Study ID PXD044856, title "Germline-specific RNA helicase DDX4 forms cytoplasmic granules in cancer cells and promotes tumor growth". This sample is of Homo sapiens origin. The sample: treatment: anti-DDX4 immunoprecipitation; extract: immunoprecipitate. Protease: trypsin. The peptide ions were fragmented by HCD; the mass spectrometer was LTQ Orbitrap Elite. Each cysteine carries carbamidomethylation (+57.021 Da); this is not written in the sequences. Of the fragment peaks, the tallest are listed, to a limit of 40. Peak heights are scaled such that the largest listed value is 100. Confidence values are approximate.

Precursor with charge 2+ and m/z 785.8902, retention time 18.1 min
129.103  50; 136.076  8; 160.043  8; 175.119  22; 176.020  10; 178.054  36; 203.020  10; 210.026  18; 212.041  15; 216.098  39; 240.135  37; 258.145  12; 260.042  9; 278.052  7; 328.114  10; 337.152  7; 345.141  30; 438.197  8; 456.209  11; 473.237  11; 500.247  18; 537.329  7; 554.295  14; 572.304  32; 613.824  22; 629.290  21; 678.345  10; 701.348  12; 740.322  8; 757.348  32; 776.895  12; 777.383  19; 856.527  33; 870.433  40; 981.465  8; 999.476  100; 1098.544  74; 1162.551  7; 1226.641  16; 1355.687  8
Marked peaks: 175.12 y1, 500.25 y4, 629.29 y5, 757.35 y6, 870.43 y7, 999.48 y8, 1098.54 y9, 1226.64 y10, 613.82 y10 2+, 1355.69 y11, 678.35 y11 2+, 216.10 b2, 345.14 b3, 473.24 b4, 572.30 b5, 701.35 b6, 740.32 y6-NH3, 981.47 y8-H2O, 328.11 b3-NH3, 456.21 b4-NH3, 554.30 b5-H2O, 777.38 precursor-NH3 2+, 240.14 int. EK-H2O, 258.15 int. EK
Best match: TNEKVELQELN(-17.03)DR (confidence 70%)
Neutral mass: 1569.766 Da